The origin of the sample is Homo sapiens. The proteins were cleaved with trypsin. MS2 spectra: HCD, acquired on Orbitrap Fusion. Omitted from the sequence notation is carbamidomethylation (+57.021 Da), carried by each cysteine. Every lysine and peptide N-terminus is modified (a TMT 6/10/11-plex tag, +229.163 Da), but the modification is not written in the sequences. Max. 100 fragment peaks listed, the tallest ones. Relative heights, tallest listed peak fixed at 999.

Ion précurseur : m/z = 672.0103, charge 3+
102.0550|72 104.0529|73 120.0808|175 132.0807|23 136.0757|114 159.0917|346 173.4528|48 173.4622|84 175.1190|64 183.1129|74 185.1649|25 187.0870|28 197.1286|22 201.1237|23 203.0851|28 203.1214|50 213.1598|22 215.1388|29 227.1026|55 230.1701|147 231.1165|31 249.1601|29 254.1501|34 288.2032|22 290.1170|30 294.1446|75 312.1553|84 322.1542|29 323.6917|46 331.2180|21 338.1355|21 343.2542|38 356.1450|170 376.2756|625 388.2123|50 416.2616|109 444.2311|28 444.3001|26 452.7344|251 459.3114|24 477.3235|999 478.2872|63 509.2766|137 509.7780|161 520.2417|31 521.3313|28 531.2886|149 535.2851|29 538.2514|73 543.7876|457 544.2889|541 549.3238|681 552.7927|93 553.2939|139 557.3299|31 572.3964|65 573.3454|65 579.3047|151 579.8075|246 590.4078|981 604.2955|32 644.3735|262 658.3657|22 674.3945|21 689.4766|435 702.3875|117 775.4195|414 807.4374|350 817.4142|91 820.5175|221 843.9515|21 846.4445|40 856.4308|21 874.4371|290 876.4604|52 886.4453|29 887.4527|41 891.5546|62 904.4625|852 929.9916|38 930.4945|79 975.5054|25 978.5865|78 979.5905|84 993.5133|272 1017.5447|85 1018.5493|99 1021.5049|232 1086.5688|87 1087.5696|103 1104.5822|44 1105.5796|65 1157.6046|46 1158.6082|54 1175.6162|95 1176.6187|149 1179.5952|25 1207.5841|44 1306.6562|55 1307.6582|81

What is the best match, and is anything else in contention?
- LTEEN(+0.98)GFWYLDQIR [99%]

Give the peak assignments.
{"y(6)": 807.4374, "immonium W": 159.0917, "b(6)": 874.4371, "y(7)": 993.5133, "y(5)": 644.3735, "b(7)": 1021.5049, "immonium F": 120.0808, "y(4)": 531.2886, "whole tag": 230.1701, "b(4)": 702.3875, "immonium Y": 136.0757, "y(3)": 416.2616, "b(5)": 817.4142, "immonium E": 102.0550, "b(3)": 573.3454, "y(1)": 175.1190, "b(8)": 1207.5841, "a(6)": 846.4445, "b(1)": 343.2542, "internal-YLDQ": 520.2417, "b(2)": 444.3001, "y(9)-18": 1179.5952, "y(7)-18": 975.5054, "y(2)": 288.2032, "b(6)-18": 856.4308, "a(4)": 674.3945}

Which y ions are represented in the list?
y1, y2, y3, y4, y5, y6 and y7.

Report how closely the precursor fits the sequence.
The m/z calculates to 672.0088, so the error is +2.2 ppm.